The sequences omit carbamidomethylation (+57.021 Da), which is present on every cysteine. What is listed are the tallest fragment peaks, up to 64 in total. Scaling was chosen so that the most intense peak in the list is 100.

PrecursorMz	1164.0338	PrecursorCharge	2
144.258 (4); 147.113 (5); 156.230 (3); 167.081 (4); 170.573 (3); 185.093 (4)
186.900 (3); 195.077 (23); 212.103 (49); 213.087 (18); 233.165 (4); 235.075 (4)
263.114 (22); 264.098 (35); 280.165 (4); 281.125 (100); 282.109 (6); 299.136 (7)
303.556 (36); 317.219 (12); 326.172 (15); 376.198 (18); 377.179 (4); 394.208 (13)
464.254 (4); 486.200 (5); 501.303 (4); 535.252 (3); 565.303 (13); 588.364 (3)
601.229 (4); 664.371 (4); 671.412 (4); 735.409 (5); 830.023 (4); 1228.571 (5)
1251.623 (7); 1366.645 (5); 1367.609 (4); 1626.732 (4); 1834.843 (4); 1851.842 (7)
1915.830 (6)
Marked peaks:
147.113 y1
317.219 y3
464.254 y4
565.303 y5
664.371 y6
735.409 y7
1915.830 y18
212.103 b2
299.136 b3
501.303 y5-CH4SO
671.412 y7-CH4SO
1251.623 y13-CH4SO
1366.645 y14-CH4SO
1851.842 y18-CH4SO
195.077 b2-NH3
281.125 b3-H2O
282.109 b3-NH3
394.208 b4-H2O
167.081 int(PS-H2O)
185.093 int(PS)
213.087 int(PD)
326.172 int(IPD)
486.200 int(PDLC)
601.229 int(PDLCD)
Plausible peptides:
1. NPSIPDLCDSGSSFDAVTM(ox)LGK [90%]
Modified residues: oxidation on M19 | Calculated mass: 2326.0457 Da | Matched intensity: 66% | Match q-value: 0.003 | Observed mass: 2326.053 Da

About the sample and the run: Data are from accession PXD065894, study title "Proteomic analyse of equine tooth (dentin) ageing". In terms of species, the sample is from Equus caballus. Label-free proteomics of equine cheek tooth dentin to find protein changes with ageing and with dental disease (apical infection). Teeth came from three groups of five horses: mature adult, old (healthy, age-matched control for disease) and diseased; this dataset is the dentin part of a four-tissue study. Sample conditions: material: dentin. Proteins were proteolysed with trypsin. The experiment used Q Exactive HF as its mass spectrometer.